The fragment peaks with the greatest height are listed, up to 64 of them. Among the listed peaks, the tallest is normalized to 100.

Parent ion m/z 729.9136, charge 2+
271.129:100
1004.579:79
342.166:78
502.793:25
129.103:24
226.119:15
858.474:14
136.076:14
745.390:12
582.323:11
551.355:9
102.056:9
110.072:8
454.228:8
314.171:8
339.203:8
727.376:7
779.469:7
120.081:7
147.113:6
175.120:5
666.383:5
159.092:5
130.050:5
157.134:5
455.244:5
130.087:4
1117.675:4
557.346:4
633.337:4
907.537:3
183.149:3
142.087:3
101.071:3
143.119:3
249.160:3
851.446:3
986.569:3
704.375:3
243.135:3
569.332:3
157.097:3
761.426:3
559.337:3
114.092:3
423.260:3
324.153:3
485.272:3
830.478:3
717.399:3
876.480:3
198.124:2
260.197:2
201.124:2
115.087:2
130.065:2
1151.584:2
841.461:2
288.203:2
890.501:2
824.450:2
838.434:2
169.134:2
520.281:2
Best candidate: [Formyl]-IEAIPQIDKYLK [strong, 90%]
Mods: formylation on the N-terminus
Precursor error: -0.2 ppm
Bond coverage: 10 of 11
Species: Schistosoma japonicum
Residues the ladder does not order: P5-Q6
Assigned peaks: 101.071 (immonium Q), 102.056 (immonium E), 114.092 (a1), 129.103 (y1-H2O), 130.087 (y1-NH3), 136.076 (immonium Y), 142.087 (b1), 147.113 (y1), 198.124 (internal PQ-CO), 226.119 (internal PQ), 243.135 (a2), 260.197 (y2), 271.129 (b2), 314.171 (a3), 324.153 (b3-H2O), 339.203 (internal IPQ), 342.166 (b3), 423.260 (y3), 454.228 (internal PQID), 485.272 (internal QIDK), 502.793 (y8++), 520.281 (internal IDKY), 551.355 (y4), 559.337 (y9++), 582.323 (internal PQIDK), 666.383 (y5), 745.390 (internal PQIDKY), 779.469 (y6), 890.501 (y7-NH3), 986.569 (y8-H2O), 1004.579 (y8)

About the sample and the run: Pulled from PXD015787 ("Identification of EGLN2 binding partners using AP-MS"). The sample originates from Homo sapiens. Conditions of this sample: material: cell lysate GST pull-down; extract: GST affinity purification, tryptic peptides. Digestion protease: trypsin. Run on Q Exactive, fragmented with HCD.